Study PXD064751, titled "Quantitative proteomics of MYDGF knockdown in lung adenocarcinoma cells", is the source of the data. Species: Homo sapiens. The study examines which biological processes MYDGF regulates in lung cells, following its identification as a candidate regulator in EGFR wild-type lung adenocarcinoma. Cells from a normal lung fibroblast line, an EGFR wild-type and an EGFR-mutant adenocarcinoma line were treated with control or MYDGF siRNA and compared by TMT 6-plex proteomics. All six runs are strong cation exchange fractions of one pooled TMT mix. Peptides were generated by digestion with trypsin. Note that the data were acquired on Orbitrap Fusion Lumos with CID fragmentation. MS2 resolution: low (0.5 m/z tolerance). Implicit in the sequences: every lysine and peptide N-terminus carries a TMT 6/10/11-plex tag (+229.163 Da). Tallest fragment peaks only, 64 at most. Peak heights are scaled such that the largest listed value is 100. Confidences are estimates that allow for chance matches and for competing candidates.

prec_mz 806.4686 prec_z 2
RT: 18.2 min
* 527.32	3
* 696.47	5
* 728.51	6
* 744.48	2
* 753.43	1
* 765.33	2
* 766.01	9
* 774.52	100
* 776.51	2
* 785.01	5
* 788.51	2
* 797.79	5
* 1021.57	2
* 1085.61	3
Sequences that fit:
  IIAPANM[Oxidation]ERPVR, tentative
Annotation: none